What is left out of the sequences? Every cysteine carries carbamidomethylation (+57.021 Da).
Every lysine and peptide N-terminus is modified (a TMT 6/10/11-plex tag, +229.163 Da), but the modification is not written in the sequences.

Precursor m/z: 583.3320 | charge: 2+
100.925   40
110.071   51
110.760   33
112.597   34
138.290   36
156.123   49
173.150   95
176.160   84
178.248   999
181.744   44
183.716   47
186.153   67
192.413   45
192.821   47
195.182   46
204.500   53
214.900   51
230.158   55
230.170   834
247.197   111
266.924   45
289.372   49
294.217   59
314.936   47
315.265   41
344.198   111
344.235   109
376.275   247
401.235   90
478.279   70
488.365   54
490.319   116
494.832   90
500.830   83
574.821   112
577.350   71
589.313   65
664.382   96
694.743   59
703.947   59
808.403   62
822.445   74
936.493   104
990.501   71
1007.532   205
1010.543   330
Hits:
  NGTSSNK - 99%
Calculated monoisotopic mass: 1164.6504 Da
Bonds covered: 6 of 6
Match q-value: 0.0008
Neutral mass: 1164.649 Da
Interpreted peaks: 230.170 (intact tag); 376.275 (y1); 490.319 (y2); 574.821 (p-NH3 2+); 664.382 (y4); 401.235 (b2); 822.445 (y6); 577.350 (y3); 589.313 (b4)

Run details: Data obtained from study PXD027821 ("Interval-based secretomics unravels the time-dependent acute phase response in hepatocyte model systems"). The biological source of the sample is Homo sapiens. Sample conditions: material: secretome (cell culture supernatant). Digestion was done with trypsin. The mass spectrometer used for acquisition was Q Exactive.